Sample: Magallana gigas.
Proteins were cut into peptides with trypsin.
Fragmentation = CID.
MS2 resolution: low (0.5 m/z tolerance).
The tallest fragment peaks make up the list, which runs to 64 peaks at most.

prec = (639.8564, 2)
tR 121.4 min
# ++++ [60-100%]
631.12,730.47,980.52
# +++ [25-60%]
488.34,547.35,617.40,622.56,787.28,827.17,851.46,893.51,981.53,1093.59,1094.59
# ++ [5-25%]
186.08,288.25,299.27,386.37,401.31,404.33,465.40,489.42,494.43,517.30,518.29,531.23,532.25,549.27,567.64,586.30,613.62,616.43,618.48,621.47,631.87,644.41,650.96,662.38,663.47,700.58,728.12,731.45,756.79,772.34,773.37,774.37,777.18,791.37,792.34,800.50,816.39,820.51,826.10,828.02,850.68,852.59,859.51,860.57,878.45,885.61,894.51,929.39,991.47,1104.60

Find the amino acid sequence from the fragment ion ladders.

Precursor neutral mass is 1277.698 Da (m/z 639.8564, charge state 2+).

Start at 19.018 (water plus a proton) and follow the y series from the C-terminus:
y2 288.25: +269.23 = tentatively L/I + R, order unknown
y3 401.31: +113.06 = L/I
y4 488.34: +87.03 = S
y5 617.40: +129.06 = E
y6 730.47: +113.07 = L/I
y7 893.51: +163.04 = Y
y8 980.52: +87.01 = S
y9 1093.59: +113.07 = L/I
Gap from the last y ion to MH+: 185.12 = tentatively A + N, or G + K/Q, order unknown

b ladder, read from the N-terminal end, beginning with a proton (1.007):
b2 186.08: +185.07 = tentatively A + N, or G + K/Q, order unknown
b3 299.27: +113.19 = L/I
b4 386.37: +87.10 = S
b5 549.27: +162.90 = Y
b6 662.38: +113.11 = L/I
b7 791.37: +128.99 = E
b8 878.45: +87.08 = S
b9 991.47: +113.02 = L/I
b10 1104.60: +113.13 = L/I
Remaining mass between the last b ion and MH+ - H2O: 156.09 = R

Result: <gap 185.07>LSYLESLLR, incomplete where a mass is shown. Leu and Ile weigh the same, so both are written L.

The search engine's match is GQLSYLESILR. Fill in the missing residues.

GQ accounts for the 185.07 gap (calc. 185.080).
Total: 1277.698 Da calculated, 1277.698 Da from the precursor.

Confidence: 0.99
Interpreted peaks: y8 980.52; parent-H2O^2+ 631.12; y6 730.47; y5 617.40; y4 488.34; y7 893.51; y9 1093.59; y8 M+1 981.53; y9 M+1 1094.59; y9^2+ 547.35; y7 M+1 894.51; b7 791.37; b6 662.38; b3 299.27; y2 288.25; y3 401.31; y6 M+1 731.45; b5-H2O 531.23; b5 549.27; y5 M+1 618.48; b4 386.37; b8 878.45; y4 M+1 489.42; b10 1104.60; b9 991.47; b2 186.08; b6-H2O 644.41; b7 M+1 792.34; b6 M+1 663.47